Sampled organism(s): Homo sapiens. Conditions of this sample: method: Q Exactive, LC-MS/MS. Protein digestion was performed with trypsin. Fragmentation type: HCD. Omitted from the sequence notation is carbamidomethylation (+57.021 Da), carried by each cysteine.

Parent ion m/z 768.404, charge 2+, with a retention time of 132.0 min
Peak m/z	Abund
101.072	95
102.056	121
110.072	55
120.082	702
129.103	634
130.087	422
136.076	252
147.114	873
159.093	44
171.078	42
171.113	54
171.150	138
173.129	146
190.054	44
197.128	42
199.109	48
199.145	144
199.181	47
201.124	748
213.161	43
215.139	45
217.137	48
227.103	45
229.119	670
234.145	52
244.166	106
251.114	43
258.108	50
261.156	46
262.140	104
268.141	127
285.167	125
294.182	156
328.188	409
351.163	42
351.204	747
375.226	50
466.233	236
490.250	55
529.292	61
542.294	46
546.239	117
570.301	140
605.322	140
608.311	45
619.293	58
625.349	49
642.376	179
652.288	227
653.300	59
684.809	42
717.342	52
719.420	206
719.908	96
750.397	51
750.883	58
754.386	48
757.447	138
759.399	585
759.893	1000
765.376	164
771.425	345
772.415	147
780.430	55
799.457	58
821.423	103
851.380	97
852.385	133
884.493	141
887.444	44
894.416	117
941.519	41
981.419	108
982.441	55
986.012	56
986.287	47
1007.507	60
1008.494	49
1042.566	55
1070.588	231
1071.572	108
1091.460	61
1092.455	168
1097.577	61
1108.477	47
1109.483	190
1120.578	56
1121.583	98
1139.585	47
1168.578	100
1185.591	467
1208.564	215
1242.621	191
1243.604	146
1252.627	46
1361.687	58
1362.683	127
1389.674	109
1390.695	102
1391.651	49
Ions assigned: 101.072 a1+, 102.056 immonium E, 120.082 immonium F, 129.103 y1-H2O+, 130.087 y1-NH3+, 147.114 y1+, 171.113 int. LG, 268.141 b2-NH3+, 285.167 b2+, 294.182 y2+, 351.204 y3+, 466.233 y4+, 529.292 b4+, 625.349 b5-NH3+, 642.376 b5+, 652.288 y6+, 754.386 b6-NH3+, 759.399 p-H2O++, 759.893 p-NH3++, 765.376 y7+, 771.425 b6+, 884.493 b7+, 894.416 y8+, 941.519 b8+, 1007.507 y9+, 1042.566 a9+, 1070.588 b9+, 1120.578 y10+, 1168.578 b10-NH3+, 1185.591 b10+, 1242.621 b11+, 1361.687 a12+, 1389.674 b12+, 1390.695 y12-NH3+
Best candidate: QRMILELGEDGFK (very strong)
Modified residues: none | Chemical formula: C67H110N18O21S | Monoisotopic mass: 1534.7814 Da | Matched intensity: 55% | Protein's organism: Homo sapiens | Neutral mass: 1534.793 Da | Residues whose order the peaks leave open: Q1-R2